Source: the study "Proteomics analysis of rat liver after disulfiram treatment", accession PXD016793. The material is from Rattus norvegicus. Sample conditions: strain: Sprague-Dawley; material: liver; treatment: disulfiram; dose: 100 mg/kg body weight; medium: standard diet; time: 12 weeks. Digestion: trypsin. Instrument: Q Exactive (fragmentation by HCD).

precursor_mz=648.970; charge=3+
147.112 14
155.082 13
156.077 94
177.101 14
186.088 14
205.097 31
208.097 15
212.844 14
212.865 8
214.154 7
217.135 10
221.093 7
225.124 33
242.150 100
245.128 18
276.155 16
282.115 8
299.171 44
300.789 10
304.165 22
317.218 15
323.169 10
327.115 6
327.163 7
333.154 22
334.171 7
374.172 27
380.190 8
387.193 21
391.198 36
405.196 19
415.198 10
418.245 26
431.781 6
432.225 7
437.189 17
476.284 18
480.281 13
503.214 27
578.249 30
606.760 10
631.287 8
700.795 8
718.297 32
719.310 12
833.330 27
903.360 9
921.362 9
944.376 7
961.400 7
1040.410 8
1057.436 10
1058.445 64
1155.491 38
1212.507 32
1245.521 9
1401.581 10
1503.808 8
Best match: LQGFVSTGPPQDSGHSGHH
Confidence: 99%
Chemical formula: C83H121N27O28
Explained intensity: 64%
Bonds covered: 11 of 18
Measured neutral mass: 1943.888 Da
Order taken from the database: L1-Q2, F4-V5, S6-T7, S13-H15, S16-H18
Annotated peaks:
m/z 155.082: internal GP
m/z 156.077: y1
m/z 177.101: internal GF-CO
m/z 186.088: internal QG
m/z 205.097: internal GF
m/z 214.154: a2
m/z 225.124: b2-NH3
m/z 242.150: b2
m/z 299.171: b3
m/z 304.165: internal GFV
m/z 323.169: internal PPQ
m/z 333.154: internal QGF
m/z 380.190: internal GPPQ
m/z 391.198: internal GFVS
m/z 432.225: internal QGFV
m/z 437.189: y4
m/z 578.249: y11++
m/z 606.760: y12++
m/z 700.795: y14++
m/z 718.297: y7
m/z 833.330: y8
m/z 944.376: y9-NH3
m/z 961.400: y9
m/z 1058.445: y10
m/z 1155.491: y11
m/z 1212.507: y12